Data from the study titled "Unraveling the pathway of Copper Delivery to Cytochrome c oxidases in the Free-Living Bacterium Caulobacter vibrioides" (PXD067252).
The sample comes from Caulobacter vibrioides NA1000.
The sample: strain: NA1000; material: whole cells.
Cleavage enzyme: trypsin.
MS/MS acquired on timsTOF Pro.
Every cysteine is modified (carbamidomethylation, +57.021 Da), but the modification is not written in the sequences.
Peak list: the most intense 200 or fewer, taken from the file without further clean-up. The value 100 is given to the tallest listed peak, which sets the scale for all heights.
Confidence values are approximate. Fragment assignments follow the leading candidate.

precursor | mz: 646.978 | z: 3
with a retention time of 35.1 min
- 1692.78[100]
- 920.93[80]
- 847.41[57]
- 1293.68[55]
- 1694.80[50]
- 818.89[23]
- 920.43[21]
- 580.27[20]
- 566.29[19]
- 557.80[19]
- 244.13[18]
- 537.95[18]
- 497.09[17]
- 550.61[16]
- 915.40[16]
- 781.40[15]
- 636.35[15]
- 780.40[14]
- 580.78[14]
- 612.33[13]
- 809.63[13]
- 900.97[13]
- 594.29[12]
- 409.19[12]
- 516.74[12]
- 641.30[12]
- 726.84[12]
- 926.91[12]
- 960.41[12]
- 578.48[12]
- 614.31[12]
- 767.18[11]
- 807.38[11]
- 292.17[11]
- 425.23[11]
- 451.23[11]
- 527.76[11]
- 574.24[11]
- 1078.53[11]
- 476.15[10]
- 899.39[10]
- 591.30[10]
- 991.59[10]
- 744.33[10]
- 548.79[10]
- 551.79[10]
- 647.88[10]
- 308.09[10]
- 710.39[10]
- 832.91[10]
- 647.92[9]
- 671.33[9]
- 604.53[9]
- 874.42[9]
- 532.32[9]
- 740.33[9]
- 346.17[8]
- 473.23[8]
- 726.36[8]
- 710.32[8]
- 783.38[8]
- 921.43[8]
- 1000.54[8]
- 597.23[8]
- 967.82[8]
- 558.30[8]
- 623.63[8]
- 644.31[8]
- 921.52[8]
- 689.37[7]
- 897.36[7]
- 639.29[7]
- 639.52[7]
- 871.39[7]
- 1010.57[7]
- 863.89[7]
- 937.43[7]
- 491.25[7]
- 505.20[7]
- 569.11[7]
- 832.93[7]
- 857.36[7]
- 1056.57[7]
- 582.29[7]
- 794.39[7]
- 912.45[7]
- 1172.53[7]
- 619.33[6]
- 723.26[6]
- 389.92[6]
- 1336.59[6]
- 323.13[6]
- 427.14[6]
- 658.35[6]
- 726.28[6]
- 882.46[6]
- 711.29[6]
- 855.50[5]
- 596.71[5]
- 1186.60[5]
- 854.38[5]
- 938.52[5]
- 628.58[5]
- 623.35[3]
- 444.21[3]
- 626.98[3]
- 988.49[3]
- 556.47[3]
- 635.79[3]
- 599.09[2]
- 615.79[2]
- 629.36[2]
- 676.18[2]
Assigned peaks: 451.23: y3 | 580.27: y4 | 641.30: parent-NH3^3 | 671.33: b12-H2O^2 | 780.40: y6 | 920.43: y15^2 | 1692.78: y14
Candidates, best first: {"VFGGQTYKDYSLEFER": "90%"}
Modified residues: none | Calculated monoisotopic mass: 1937.9159 Da | Cleavages seen: 5 of 15 | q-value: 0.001 | Protein match: Tas protein (CCNA_03777, A0A0H3CEA3) | Location: 145-160 | Order not shown by the fragments: G3-Y10, S11-L12, F14-R16